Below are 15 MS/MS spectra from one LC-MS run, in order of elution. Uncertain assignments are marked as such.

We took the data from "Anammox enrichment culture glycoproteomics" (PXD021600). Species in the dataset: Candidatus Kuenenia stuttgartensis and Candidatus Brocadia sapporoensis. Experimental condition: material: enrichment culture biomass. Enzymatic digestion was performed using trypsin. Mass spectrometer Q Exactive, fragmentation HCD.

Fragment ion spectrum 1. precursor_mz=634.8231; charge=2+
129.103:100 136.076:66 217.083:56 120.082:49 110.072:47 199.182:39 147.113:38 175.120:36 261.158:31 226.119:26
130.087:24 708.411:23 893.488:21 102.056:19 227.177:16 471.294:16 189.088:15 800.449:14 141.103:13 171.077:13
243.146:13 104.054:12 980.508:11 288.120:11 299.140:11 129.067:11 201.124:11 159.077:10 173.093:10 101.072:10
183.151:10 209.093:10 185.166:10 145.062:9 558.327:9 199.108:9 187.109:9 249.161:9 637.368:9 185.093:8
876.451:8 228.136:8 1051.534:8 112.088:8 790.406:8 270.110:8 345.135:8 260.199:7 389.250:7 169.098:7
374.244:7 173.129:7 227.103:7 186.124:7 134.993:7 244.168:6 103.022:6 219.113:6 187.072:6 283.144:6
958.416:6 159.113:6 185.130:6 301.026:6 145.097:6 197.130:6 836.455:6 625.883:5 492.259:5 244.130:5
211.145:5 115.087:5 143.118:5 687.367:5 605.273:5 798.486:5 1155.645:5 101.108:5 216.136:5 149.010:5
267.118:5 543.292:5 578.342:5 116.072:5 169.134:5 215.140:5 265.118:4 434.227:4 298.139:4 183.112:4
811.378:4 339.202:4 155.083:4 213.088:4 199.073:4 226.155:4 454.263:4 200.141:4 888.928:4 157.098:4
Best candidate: TDASGQATFTIR at M+1
Certainty: 99%
Other possibilities: none
PTMs: none; Neutral mass: 1267.632 Da (M+1 peak)
What each peak is:
217.083  b2
120.082  immonium F
175.120  y1
708.411  y6
893.488  y8
189.088  a2
980.508  y9
288.120  b3
101.072  immonium Q
637.368  y5
876.451  y8-17
112.088  immonium R-17
270.110  b3-18
389.250  y3
836.455  y7
199.073  b2-18

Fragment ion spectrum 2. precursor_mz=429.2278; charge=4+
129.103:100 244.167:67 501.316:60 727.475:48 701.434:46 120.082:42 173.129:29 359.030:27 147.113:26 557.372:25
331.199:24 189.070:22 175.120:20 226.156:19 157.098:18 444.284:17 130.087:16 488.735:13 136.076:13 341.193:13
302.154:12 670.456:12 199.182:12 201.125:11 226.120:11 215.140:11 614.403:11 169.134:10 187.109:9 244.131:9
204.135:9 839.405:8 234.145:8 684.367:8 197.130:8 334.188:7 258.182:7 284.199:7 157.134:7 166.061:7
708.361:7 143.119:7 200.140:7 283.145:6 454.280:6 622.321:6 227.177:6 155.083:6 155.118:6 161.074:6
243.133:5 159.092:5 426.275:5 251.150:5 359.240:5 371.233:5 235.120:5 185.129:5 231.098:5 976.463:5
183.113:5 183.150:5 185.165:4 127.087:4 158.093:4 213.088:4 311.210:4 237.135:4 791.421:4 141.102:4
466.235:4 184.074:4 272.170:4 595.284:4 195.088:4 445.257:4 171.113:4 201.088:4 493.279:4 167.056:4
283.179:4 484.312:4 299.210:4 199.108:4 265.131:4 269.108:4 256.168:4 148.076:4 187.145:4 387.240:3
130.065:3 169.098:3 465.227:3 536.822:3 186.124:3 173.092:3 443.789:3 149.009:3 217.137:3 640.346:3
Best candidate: IEEGPKVFETEIHGK at M+1
Certainty: 65%
Other possibilities: none
Neutral mass: 1712.882 Da (M+1 peak)
What each peak is:
129.103  y1-18
120.082  immonium F
147.113  y1
130.087  y1-17
341.193  y3
215.140  a2
187.109  y2-17
204.135  y2
684.367  y6
454.280  y4
243.133  b2
186.124  y2-18

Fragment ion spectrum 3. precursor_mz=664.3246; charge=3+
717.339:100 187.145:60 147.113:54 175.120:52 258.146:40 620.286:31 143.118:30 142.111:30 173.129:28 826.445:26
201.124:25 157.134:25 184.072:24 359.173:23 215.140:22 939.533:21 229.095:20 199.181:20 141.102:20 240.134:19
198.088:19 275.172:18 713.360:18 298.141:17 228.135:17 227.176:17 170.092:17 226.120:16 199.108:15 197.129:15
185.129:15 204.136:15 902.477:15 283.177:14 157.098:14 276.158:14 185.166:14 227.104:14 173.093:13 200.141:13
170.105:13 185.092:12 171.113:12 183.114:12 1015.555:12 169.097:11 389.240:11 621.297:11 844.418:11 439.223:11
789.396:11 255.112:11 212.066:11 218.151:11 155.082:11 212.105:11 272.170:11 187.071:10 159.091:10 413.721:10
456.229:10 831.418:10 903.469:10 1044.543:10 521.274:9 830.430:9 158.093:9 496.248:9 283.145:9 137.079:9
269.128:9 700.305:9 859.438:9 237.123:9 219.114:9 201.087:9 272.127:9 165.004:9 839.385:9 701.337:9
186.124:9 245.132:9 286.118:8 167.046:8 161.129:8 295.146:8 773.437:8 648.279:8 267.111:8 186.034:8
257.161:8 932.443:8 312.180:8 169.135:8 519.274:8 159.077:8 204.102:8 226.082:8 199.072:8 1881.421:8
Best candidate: NNPEAYKDNILPPSC(+57.02)TR at M+2
Certainty: 80%
Other possibilities: NNPEAYKDN(+0.98)ILPPSC(+57.02)TR at M+1 10%
From protein: Transketolase (tkt, Q1Q088); Neutral mass: 1989.952 Da (M+2 peak)
What each peak is (top candidate):
717.339  y6
175.120  y1
620.286  y5
359.173  y6^2
229.095  b2
212.066  b2-17
830.430  y7
158.093  y1-17

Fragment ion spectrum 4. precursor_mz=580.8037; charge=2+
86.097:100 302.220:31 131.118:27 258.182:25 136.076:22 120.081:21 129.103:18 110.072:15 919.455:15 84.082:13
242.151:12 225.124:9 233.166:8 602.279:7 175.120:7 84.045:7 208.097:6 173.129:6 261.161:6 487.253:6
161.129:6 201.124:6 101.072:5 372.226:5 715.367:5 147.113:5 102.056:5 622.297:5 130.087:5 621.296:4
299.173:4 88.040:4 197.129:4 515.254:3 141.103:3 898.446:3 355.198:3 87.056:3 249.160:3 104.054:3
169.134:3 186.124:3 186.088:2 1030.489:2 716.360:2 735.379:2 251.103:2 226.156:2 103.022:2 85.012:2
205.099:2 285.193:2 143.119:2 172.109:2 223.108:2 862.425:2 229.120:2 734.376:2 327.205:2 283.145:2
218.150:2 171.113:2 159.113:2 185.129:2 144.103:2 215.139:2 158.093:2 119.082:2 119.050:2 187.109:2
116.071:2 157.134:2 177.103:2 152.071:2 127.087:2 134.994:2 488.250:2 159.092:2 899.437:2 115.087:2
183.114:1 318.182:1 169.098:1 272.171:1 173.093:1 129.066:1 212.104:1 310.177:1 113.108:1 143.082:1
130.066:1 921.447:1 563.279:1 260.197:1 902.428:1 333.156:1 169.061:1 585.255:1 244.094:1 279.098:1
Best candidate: unknown
Neutral mass: 1159.593 Da

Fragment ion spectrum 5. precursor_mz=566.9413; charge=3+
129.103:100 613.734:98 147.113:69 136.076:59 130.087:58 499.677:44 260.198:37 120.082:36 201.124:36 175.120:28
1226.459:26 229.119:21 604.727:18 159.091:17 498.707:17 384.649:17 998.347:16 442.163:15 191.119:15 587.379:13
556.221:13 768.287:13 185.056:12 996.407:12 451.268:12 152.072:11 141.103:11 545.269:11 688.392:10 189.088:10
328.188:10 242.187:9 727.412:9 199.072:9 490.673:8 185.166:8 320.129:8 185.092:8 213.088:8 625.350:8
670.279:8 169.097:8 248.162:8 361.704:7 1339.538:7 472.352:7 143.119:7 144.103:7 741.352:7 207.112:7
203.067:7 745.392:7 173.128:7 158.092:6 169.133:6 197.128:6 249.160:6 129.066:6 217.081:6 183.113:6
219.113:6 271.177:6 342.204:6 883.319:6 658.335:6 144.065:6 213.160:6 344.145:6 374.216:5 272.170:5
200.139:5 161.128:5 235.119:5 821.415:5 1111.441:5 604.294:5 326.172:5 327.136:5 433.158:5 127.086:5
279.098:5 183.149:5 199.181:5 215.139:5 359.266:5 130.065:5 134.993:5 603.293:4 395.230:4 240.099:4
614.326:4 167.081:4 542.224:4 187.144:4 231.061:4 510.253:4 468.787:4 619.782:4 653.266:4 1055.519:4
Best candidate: DDHRDEDDIDLVIK at M+1
Certainty: 99%
Other possibilities: none
PTMs: none; From protein: Hypothetical (Triheme) protein (KsCSTR_28140, Q1Q0T9); Neutral mass: 1697.802 Da (M+1 peak)
What each peak is:
129.103  y1-18
613.734  b10^2
147.113  y1
130.087  y1-17
499.677  b8^2
260.198  y2
1226.459  b10
604.727  b10-18^2
384.649  b6^2
998.347  b8
442.163  b7^2
587.379  y5
556.221  b9^2
768.287  b6
328.188  internal-DLV
242.187  y2-18
490.673  b8-18^2
320.129  b5^2
670.279  b11^2
1339.538  b11
472.352  y4
203.067  a2
342.204  internal-IDL
883.319  b7
344.145  internal-DDI
1111.441  b9
433.158  b7-18^2
359.266  y3
231.061  b2

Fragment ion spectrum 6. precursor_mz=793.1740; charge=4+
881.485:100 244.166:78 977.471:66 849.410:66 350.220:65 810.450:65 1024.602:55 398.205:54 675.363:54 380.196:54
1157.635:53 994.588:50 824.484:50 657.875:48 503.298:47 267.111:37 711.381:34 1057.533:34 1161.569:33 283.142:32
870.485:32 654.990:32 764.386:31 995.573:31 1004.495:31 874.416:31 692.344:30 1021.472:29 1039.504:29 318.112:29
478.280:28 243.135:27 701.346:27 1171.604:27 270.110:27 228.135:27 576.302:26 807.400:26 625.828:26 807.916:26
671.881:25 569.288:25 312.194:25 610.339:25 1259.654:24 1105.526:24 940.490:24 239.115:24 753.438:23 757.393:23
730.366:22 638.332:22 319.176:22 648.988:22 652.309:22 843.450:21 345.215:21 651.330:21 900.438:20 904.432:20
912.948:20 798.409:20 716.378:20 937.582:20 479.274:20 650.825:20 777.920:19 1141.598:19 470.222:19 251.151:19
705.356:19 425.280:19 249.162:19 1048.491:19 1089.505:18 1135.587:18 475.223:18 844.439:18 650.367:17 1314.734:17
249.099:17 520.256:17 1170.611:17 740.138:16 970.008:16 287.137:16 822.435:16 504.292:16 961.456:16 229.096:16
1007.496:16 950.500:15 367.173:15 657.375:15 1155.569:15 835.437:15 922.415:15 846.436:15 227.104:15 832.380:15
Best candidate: VIHESSNLRDVVYTPDGKYIAVTHQTPK at M+2
Certainty: 90%
Other possibilities: none
PTMs: none; Neutral mass: 3168.667 Da (M+2 peak)
What each peak is:
881.485  y8
244.166  y2
350.220  b3
810.450  y7
398.205  internal-PDGK
675.363  b12^2
380.196  internal-IHE
1157.635  y10
711.381  y6
270.110  internal-PDG
228.135  y4-18^2
576.302  b10^2
625.828  b11^2
671.881  y12^2
610.339  y5
345.215  y3
798.409  b14-18^2
777.920  y14^2
1135.587  b20-17^2
1170.611  b21-18^2
950.500  y17-18^2
367.173  internal-THQ

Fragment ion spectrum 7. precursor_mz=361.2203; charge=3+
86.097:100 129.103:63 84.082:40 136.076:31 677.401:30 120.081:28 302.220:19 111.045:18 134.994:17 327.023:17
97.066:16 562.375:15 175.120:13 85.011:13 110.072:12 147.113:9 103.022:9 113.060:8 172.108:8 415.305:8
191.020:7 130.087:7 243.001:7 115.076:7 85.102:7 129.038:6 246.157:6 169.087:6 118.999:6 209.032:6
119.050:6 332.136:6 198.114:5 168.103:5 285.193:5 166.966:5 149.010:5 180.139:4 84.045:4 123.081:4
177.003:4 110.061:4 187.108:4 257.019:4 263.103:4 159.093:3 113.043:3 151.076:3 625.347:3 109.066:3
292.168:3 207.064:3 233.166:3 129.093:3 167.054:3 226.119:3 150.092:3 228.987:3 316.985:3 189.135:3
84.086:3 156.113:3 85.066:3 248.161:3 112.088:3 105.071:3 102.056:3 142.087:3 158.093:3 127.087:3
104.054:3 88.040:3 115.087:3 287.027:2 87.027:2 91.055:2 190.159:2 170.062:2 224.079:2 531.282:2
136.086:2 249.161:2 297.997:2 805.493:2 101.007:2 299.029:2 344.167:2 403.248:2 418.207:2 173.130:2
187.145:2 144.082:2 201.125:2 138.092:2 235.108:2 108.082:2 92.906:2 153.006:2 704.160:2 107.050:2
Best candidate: LYKDFLLR(+14.02)
Certainty: 75%
Other possibilities: none
Neutral mass: 1080.639 Da
What each peak is:
86.097  immonium L/I
84.082  immonium K-17
136.076  immonium Y
677.401  y5
120.081  immonium F
302.220  y2
562.375  y4
172.108  y1-17
415.305  y3
285.193  y2-17
189.135  y1
88.040  immonium D
249.161  a2
805.493  y6
403.248  y6^2

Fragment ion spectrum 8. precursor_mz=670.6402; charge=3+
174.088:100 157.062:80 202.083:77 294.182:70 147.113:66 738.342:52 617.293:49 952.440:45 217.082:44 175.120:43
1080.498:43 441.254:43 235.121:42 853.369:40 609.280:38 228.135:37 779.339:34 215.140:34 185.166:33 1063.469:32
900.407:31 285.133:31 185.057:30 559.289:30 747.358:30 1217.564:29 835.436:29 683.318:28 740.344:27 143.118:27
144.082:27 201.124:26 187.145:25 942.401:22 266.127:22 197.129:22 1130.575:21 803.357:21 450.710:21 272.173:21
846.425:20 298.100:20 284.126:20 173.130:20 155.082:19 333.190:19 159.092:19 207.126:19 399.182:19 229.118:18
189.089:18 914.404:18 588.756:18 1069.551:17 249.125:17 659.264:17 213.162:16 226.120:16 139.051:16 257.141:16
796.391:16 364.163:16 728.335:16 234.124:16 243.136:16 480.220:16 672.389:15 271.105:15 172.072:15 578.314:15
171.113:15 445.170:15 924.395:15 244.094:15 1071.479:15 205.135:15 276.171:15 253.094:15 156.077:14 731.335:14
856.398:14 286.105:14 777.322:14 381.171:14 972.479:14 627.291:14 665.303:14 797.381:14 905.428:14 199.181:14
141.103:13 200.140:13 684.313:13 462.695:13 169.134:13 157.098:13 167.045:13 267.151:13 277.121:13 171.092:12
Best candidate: NSSEINFHQVDC(+57.02)HFFK at M+1
Certainty: 95%
Other possibilities: none
PTMs: carbamidomethylation on C12; Neutral mass: 2008.899 Da (M+1 peak)
What each peak is:
174.088  a2
202.083  b2
294.182  y2
147.113  y1
738.342  y5
952.440  y7
1080.498  y8
441.254  y3
853.369  y6
609.280  y9^2
1063.469  y8-17
185.057  b2-17
1217.564  y9
399.182  internal-NFH
480.220  internal-HQVD
271.105  b3-18
578.314  y4
445.170  internal-C(+57.02)HF
276.171  y2-18

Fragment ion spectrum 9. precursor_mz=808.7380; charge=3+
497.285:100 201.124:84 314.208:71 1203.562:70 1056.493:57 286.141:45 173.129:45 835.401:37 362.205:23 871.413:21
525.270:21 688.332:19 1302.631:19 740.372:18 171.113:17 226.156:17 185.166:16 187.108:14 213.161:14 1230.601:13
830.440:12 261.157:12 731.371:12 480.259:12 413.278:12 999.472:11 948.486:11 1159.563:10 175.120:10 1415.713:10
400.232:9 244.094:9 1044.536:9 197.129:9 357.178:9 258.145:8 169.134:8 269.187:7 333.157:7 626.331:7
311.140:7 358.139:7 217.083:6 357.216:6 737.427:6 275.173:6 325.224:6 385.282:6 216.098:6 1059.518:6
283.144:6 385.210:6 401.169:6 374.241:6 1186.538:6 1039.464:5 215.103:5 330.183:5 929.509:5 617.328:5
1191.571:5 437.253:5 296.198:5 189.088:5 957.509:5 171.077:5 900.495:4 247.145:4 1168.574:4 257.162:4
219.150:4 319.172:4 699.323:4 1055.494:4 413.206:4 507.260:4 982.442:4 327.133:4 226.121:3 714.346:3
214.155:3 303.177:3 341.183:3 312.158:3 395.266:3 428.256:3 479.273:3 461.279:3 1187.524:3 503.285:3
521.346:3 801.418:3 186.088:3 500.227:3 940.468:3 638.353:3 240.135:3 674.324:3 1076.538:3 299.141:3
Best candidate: VPKPVSEYGSSTDQIFYYSQK at M+1
Certainty: 99%
Other possibilities: none
PTMs: none; From protein: Glutamate synthase (NADPH) large chain (KsCSTR_11170, Q1PYI0); Neutral mass: 2423.192 Da (M+1 peak)
What each peak is:
835.401  y6
362.205  y3
525.270  y4
688.332  y5
948.486  y7
1044.536  b10
197.129  b2
258.145  y2-17
169.134  a2
737.427  b7
275.173  y2
325.224  b3
1059.518  y8-17
929.509  a9
1191.571  y9
957.509  b9
257.162  y2-18
507.260  y4-18
521.346  b5
674.324  b13^2
1076.538  y8

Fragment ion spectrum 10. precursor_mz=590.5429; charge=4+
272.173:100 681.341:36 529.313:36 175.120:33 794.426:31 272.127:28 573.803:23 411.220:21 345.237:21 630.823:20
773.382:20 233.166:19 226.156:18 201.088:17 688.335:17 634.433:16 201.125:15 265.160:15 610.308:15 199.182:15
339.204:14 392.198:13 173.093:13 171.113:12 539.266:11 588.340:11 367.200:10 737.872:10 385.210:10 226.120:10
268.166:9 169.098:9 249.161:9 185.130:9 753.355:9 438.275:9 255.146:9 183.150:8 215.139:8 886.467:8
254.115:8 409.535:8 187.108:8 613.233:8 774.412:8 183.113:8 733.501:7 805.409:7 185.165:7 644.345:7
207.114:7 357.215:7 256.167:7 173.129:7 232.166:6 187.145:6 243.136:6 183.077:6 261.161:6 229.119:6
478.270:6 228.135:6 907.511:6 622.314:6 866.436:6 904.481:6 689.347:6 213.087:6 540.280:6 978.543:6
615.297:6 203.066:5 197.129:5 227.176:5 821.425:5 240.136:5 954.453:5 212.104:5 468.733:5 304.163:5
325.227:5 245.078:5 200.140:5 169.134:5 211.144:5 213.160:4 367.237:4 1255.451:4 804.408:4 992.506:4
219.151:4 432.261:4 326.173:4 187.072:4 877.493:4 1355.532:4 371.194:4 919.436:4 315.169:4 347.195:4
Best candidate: GLSDDEDEKLAGELIEDPKER at M+1
Certainty: 90%
Other possibilities: none
PTMs: none; From protein: Anthranilate synthase component 1 (trpE, Q1PZV4); Neutral mass: 2358.142 Da (M+1 peak)
What each peak is:
529.313  y4
175.120  y1
773.382  y6
265.160  y4^2
171.113  b2
886.467  y7
644.345  y5
240.136  b3-18
304.163  y2
432.261  y3

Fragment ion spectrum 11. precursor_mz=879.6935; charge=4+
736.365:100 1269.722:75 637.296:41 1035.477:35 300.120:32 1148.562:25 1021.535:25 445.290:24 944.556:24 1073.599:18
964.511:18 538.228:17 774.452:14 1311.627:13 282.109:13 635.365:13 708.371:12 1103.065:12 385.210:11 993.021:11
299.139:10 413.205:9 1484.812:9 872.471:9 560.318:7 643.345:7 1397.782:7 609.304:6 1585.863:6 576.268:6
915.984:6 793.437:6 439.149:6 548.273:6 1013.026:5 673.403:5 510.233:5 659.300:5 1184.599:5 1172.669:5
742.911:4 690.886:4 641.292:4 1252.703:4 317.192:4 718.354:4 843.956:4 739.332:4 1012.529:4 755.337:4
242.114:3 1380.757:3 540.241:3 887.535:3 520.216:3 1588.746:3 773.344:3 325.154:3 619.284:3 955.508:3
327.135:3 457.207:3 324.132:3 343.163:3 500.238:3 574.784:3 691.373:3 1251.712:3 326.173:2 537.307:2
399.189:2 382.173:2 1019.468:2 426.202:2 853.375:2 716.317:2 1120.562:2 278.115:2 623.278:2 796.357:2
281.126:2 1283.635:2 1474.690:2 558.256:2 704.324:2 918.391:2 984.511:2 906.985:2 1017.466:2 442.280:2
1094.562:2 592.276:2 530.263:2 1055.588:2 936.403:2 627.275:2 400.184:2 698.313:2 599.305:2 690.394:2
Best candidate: HGEDVVVPSDIYYGGPSGTTSQPVEGLTLDKQR(+14.02)
Certainty: 75%
Other possibilities: HGEDVVVPSDIYYGGPSGTTSQPVEGLTLDK(+14.02)QR 15%
From protein: Hydrazine synthase subunit alpha (kuste2861, Q1Q0T2); Neutral mass: 3514.745 Da
What each peak is (top candidate):
736.365  b7
1269.722  y11
637.296  b6
1035.477  b10
300.120  internal-PSD
1148.562  b11
1021.535  y20^2
445.290  y3
944.556  y8
1073.599  y9
964.511  y18^2
538.228  b5
774.452  y6
1311.627  b12
282.109  internal-PSD-18
635.365  y11^2
708.371  a7
1103.065  y21^2
993.021  y19^2
299.139  internal-YY-28
413.205  internal-PSDI
1484.812  y13
872.471  y16^2
560.318  y4
643.345  y18^3
1397.782  y12
609.304  a6
1585.863  y14
576.268  internal-PSDIY
915.984  y17^2
793.437  y14^2
1013.026  y20-17^2
673.403  y5
510.233  a5
1184.599  y22^2
1172.669  y10
742.911  y13^2
690.886  y12-17^2
1252.703  y11-17
317.192  y2
718.354  b7-18
843.956  y15^2
739.332  internal-PSDIYY
1012.529  y20-18^2
242.114  internal-GPS
1380.757  y12-17
887.535  y7
520.216  b5-18
1588.746  b15
619.284  b6-18
955.508  y18-18^2
327.135  internal-YY
324.132  b3
343.163  internal-PSGT
574.784  b11^2
1251.712  y11-18
326.173  internal-PVE
537.307  y9^2
399.189  internal-VPSD
1120.562  a11
278.115  internal-YGG
1283.635  a12
1474.690  b13
984.511  y19-17^2
906.985  y17-18^2
1017.466  b10-18
1094.562  y21-17^2
1055.588  y9-18
690.394  y12-18^2

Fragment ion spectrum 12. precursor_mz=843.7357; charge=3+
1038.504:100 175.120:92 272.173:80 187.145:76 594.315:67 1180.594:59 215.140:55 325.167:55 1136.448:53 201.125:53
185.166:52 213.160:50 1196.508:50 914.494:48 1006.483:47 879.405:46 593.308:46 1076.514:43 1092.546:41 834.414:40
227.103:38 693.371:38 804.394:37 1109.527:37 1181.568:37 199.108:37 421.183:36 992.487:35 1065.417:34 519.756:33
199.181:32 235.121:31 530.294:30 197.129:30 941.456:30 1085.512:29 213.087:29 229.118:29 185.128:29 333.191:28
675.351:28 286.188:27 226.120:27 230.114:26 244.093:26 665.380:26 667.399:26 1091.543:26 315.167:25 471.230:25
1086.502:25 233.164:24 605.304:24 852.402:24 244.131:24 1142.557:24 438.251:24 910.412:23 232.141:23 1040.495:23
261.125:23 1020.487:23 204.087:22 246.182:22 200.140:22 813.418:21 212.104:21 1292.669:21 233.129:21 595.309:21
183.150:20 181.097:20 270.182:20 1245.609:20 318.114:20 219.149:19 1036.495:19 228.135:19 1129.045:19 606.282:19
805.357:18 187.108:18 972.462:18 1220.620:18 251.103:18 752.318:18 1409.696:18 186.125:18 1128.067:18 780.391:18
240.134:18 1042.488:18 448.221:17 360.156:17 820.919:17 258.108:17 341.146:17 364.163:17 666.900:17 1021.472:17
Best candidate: YPTQEEGMEALVAAPHEVENWK at M+1
Certainty: 90%
Other possibilities: none
PTMs: none; From protein: Type II secretion system core protein G (gspG, Q1Q643); Neutral mass: 2528.185 Da (M+1 peak)
What each peak is:
1038.504  y8
1180.594  y10
1136.448  b10
1092.546  y9-18 isotope
804.394  y6
1109.527  y9
1065.417  b9
519.756  y8^2
941.456  y7
333.191  y2
675.351  y5
1091.543  y9-18
471.230  y7^2
261.125  b2
1020.487  y8-18
233.129  a2
1021.472  y8-17

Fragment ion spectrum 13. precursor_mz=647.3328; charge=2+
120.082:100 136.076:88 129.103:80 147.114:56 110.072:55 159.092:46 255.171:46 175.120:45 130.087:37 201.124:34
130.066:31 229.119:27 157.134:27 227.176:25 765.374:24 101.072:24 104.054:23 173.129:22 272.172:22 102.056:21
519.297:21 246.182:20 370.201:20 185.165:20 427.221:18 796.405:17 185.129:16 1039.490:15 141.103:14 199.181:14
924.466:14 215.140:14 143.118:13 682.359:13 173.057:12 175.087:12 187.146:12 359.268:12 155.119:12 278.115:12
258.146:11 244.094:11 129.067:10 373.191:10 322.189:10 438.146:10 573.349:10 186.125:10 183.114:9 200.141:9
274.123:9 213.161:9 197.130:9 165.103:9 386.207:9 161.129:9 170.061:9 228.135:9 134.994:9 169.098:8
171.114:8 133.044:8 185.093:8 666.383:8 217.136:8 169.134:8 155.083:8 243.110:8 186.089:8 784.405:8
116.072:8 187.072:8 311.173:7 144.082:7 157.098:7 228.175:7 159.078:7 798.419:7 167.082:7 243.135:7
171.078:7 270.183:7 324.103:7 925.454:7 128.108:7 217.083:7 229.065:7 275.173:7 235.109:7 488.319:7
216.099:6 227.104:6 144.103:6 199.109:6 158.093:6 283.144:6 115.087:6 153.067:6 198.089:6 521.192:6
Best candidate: (+27.99)-LIDGANYC(+57.02)LVK
Certainty: 90%
Other possibilities: none
PTMs: formylation on the N-terminus and carbamidomethylation on C8; From protein: S-layer protein (KsCSTR_09970, A0A6G7GLF5); Neutral mass: 1292.651 Da
What each peak is:
136.076  immonium Y
129.103  y1-18
147.114  y1
255.171  b2
130.087  y1-17
227.176  a2
519.297  y4
246.182  y2
370.201  b3
427.221  b4
796.405  y6
1039.490  y9
924.466  y8
682.359  y5
359.268  y3
244.094  internal-DGA
373.191  internal-C(+57.02)LV
438.146  internal-NYC(+57.02)
133.044  immonium C(cam)
243.110  internal-GAN

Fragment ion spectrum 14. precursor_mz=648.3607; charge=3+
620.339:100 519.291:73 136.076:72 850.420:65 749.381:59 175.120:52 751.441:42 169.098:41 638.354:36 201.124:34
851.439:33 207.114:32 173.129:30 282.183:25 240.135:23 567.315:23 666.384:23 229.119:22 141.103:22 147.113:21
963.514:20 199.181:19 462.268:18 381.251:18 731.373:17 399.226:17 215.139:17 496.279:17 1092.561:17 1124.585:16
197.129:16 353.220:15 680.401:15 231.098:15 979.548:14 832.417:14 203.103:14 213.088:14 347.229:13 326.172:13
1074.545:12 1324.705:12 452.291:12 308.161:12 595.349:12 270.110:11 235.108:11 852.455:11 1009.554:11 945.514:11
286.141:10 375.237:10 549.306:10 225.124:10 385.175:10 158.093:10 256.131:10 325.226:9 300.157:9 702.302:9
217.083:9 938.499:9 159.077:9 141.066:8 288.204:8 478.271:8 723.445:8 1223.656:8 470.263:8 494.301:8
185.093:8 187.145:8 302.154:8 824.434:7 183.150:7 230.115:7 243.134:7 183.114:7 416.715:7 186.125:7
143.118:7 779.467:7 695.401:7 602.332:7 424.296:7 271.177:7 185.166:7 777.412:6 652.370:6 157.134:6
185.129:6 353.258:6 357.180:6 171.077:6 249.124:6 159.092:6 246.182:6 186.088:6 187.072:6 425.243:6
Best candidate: APALVDAIVELTETGSSLR at M+1
Certainty: 99%
Other possibilities: none
PTMs: none; From protein: ATP phosphoribosyltransferase (hisG, Q1Q1F2); Neutral mass: 1942.060 Da (M+1 peak)
What each peak is:
620.339  y6
519.291  y5
749.381  y7
175.120  y1
751.441  b8
169.098  b2
638.354  b7
201.124  internal-SL
173.129  internal-SL-28
282.183  internal-PAL
240.135  b3
567.315  b6
229.119  internal-VE
141.103  a2
963.514  y9
462.268  y4
381.251  internal-PALV
731.373  y7-18
399.226  internal-ALVD
215.139  internal-LT
496.279  internal-PALVD
1092.561  y10
197.129  internal-LT-18
353.220  b4
231.098  internal-TE
979.548  b10
832.417  y8-18
203.103  internal-TE-28
213.088  internal-TE-18
1074.545  y10-18
452.291  b5
286.141  internal-VDA
375.237  y3
549.306  b6-18
225.124  internal-EL-18
158.093  y1-17
325.226  a4
300.157  internal-DAI
159.077  internal-TG
141.066  internal-TG-18
288.204  y2
723.445  a8
187.145  internal-LT-28
243.134  internal-EL
183.114  internal-SL-18
416.715  y8-18^2
602.332  y6-18
424.296  a5
271.177  y2-17
157.134  internal-AL-28
185.129  internal-AL
187.072  internal-DA

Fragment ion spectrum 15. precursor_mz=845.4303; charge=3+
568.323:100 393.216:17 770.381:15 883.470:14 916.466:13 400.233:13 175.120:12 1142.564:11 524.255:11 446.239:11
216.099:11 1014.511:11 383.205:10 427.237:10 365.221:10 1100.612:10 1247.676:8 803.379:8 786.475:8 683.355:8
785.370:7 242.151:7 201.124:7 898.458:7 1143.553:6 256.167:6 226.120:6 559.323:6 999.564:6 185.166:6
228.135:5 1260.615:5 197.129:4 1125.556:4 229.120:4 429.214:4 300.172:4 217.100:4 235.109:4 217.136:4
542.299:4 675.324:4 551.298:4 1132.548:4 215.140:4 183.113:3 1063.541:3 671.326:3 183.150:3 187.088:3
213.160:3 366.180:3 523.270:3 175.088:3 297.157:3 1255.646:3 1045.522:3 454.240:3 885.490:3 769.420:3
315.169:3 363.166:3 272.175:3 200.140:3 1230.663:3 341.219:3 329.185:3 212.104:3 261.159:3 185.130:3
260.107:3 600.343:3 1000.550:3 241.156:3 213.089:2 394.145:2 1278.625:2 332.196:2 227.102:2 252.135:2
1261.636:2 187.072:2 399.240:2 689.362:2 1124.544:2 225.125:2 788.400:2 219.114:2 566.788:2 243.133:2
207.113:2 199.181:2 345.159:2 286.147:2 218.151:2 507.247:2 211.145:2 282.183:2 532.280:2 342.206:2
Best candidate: QPALMFDIFSQIQMISDPAPQR at M+1
Certainty: 99%
Other possibilities: none
PTMs: none; From protein: 5-methyltetrahydrofolate:corrinoid/iron-sulfur protein co-methyltransferase (acsE, Q1PYX7); Neutral mass: 2533.269 Da (M+1 peak)
What each peak is:
568.323  y5
393.216  b4-17
770.381  y7
883.470  y8
916.466  b8
400.233  y3
175.120  y1
1142.564  y10
524.255  b5-17
216.099  internal-SQ
1014.511  y9
383.205  y3-17
803.379  b7
683.355  y6
785.370  b7-18
242.151  internal-QI
201.124  internal-IS
898.458  b8-18
226.120  b2
1260.615  b11-18
229.120  internal-DI
217.100  internal-FS-18
235.109  internal-FS
675.324  internal-PALMFD
551.298  y5-17
1132.548  b10-18
183.113  internal-IS-18
1063.541  b9
671.326  b6-17
523.270  b5-18
297.157  b3
1255.646  y11
1045.522  b9-18
454.240  y4-17
363.166  internal-FSQ
329.185  internal-SQI
261.159  internal-IF
185.130  internal-AL
260.107  internal-QM
213.089  internal-DP
394.145  internal-MFD
1278.625  b11
207.113  internal-FS-28
345.159  internal-FSQ-18
282.183  internal-PAL